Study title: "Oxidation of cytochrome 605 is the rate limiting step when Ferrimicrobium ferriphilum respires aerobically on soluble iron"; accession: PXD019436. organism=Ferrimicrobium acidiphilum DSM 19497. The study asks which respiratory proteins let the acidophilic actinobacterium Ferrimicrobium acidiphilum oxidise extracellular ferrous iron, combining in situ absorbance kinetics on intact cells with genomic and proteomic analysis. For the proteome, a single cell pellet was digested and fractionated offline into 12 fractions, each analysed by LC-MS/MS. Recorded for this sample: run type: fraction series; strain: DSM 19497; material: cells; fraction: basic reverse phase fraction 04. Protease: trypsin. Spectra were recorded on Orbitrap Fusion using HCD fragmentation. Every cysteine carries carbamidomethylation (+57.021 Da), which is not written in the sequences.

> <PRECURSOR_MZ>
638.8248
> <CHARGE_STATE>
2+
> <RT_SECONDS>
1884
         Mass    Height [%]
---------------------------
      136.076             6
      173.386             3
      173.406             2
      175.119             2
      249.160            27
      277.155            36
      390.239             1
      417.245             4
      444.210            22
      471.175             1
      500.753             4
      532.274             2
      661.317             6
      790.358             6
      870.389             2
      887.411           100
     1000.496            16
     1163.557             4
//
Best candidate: IYIPEEDIER [99%]
Modifications: none
Molecular formula: C57H89N13O20
Calculated monoisotopic mass: 1275.6347 Da
Precursor mass error: +0.3 ppm
Bond coverage: 8 of 9
Species: Ferrimicrobium acidiphilum
Measured neutral mass: 1275.635 Da
Order not shown by the fragments: I8-E9
Interpreted peaks: 175.12: y1 | 417.25: y3 | 532.27: y4 | 661.32: y5 | 790.36: y6 | 887.41: y7 | 444.21: y7^2 | 1000.50: y8 | 500.75: y8^2 | 1163.56: y9 | 277.16: b2 | 390.24: b3 | 870.39: y7-NH3 | 249.16: a2 | 471.18: PEED internal | 136.08: immonium Y